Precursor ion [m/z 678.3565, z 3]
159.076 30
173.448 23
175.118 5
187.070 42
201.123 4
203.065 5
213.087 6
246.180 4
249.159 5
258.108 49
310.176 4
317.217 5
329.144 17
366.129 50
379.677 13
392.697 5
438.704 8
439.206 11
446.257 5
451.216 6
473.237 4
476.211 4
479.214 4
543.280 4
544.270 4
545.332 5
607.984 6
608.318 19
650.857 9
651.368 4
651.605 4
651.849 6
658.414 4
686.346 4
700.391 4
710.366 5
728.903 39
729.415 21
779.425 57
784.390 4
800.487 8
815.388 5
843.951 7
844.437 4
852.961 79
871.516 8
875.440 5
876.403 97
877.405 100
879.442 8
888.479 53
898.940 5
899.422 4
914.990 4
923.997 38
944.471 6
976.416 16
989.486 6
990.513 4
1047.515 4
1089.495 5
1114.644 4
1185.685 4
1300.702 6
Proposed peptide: DAAAFTGVDADKAAALVEAVK
Chance of being right: 99%
Alternatives: n/a
Modified residues: none
Precursor mass error: -0.0 ppm
Matched intensity: 50%
Order not shown by the fragments: D1-A2, D11-K12, V20-K21
Peak labels: a2 = 159.076; b2 = 187.070; y2 = 246.180; b3 = 258.108; y3 = 317.217; b4 = 329.144; y4 = 446.257; b5 = 476.211; y5 = 545.332; y13++ = 650.857; y6 = 658.414; y14++ = 700.391; y15++ = 728.903; y16++ = 779.425; y8 = 800.487; y17-H2O++ = 843.951; y17-NH3++ = 844.437; y17++ = 852.961; y9 = 871.516; y18++ = 888.479; y19-H2O++ = 914.990; y19++ = 923.997; y11 = 1114.644; y12 = 1185.685; y13 = 1300.702

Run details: Sample conditions: material: cell lysate; treatment: vehicle (DMSO); time: 4 h. Protease for the digest: trypsin. The peptides were measured on Orbitrap Fusion.